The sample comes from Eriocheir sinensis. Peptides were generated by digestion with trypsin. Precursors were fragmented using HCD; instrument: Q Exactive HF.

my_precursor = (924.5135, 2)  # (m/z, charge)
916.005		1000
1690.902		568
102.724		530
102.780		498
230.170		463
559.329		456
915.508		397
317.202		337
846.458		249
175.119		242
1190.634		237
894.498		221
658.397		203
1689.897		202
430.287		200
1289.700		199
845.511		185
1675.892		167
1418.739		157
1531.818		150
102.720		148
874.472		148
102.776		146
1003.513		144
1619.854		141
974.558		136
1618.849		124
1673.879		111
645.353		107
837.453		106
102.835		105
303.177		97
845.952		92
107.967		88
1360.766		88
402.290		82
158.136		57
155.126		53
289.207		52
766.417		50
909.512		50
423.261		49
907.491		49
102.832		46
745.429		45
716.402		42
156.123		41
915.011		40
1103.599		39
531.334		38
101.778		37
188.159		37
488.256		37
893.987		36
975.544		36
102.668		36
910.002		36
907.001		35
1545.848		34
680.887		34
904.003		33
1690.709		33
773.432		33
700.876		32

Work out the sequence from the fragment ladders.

The neutral mass is 1847.012 Da for the 2+ precursor at m/z 924.5135.

Start at 19.018 (water plus a proton) and follow the y series from the C-terminus:
y1 175.119: +156.101 = R
y2 303.177: +128.058 = Q
y4 488.256: +185.079 = a mass that would fit A + N, or G + Q
y5 845.511: +357.255 = K(+229.16)
y6 974.558: +129.047 = E
y7 1103.599: +129.041 = E
y8 1190.634: +87.035 = S
y9 1289.700: +99.066 = V
y10 1418.739: +129.039 = E
y11 1531.818: +113.079 = L/I
Final y -> MH+: 316.20 = S with the terminal +229.16

b ions in order from the N-terminus, measured from a proton (1.007):
b1 317.202: +316.195 = S with the terminal +229.16
b2 430.287: +113.085 = L/I
b3 559.329: +129.042 = E
b4 658.397: +99.068 = V
b5 745.429: +87.032 = S
b6 874.472: +129.043 = E
b7 1003.513: +129.041 = E
b8 1360.766: +357.253 = K(+229.16)
b10 1545.848: +185.082 = a mass that would fit A + N, or G + Q
What remains between the final b ion and the whole peptide (MH+, less water)? 284.16 = a mass that would fit Q + R

So far the sequence reads (tmt)-SLEVSEEK(tmt)[gap 185.082]QR, with masses in place of the unread parts. Mass does not tell L from I, so L stands for either.

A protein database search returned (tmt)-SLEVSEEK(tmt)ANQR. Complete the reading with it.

- AN: calculated 185.080, observed 185.082
Peptide mass: 1847.015 Da (calculated).

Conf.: 99%
Peak annotations: y1 at 175.119; whole tag at 230.170; a1 at 289.207; y2 at 303.177; b1 at 317.202; a2 at 402.290; b2 at 430.287; y4 at 488.256; a3 at 531.334; b3 at 559.329; y9^2 at 645.353; b4 at 658.397; b8^2 at 680.887; y10-18^2 at 700.876; b9^2 at 716.402; b5 at 745.429; y11^2 at 766.417; b10^2 at 773.432; b11^2 at 837.453; y5 at 845.511; b6 at 874.472; prec-18^2 at 915.508; prec-17^2 at 916.005; y6 at 974.558; b7 at 1003.513; y7 at 1103.599; y8 at 1190.634; y9 at 1289.700; b8 at 1360.766; y10 at 1418.739; y11 at 1531.818; b10 at 1545.848